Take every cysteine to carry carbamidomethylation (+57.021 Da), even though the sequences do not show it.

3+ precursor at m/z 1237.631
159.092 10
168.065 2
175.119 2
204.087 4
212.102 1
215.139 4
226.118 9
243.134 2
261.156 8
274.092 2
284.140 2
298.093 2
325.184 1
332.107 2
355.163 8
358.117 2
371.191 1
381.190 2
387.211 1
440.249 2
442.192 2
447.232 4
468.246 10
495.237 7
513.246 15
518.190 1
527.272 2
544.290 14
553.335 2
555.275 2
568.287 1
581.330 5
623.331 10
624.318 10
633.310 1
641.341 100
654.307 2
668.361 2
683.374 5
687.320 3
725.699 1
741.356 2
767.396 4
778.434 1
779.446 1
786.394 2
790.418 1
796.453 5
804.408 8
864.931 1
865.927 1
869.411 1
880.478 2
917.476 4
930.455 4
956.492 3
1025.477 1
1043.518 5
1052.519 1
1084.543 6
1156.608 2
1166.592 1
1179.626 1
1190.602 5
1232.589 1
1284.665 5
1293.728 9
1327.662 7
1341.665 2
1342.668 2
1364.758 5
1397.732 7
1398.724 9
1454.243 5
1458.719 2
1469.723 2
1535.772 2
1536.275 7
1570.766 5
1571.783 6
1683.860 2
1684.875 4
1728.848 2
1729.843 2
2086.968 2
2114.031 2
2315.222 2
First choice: KSPQELLCGASLISDEWILTAAHCILYPPWNK [confident, 99%]
Matched intensity: 72%
Cleavages seen: 19 of 31
Measured neutral mass: 3709.871 Da
Order not shown by the fragments: K1-L6, G9-A10, S11-L12, S14-E16, W17-I18, C24-I25, N31-K32
Peak identities: 641.341: y5+, 544.290: y4+, 624.318: y5-NH3+, 159.092: immonium W, 468.246: int PQEL, 226.118: int PQ, 1398.724: y11+, 261.156: y2+, 804.408: y6+, 355.163: int PQE, 1536.275: b27++ isotope, 1397.732: b13+, 495.237: int PPWN, 1327.662: y10+, 1571.783: y13+ isotope, 1084.543: b10+, 1454.243: b26++, 683.374: b6+, 1190.602: y9+, 1570.766: y13+, 581.330: int PQELL, 1284.665: b12+, 796.453: b7+, 447.232: y3+, 215.139: int LT, 917.476: y7+, 956.492: b8+, 1729.843: b16+ isotope, 381.190: int PPW, 442.192: int SPQE, 1535.772: b27++, 1469.723: y12+, 243.134: int EL, 284.140: int PW, 1728.848: b16+, 1683.860: y14+, 332.107: int SDE, 741.356: int PQELLC, 527.272: y4-NH3+, 518.190: int SDEW, 864.931: b16++, 778.434: b7-H2O+, 371.191: int QEL

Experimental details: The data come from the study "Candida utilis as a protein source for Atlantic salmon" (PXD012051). The sample analysed here came from Salmo salar. Sample conditions: material: blood plasma. The peptides come from proteins digested with trypsin. MS instrument: Q Exactive.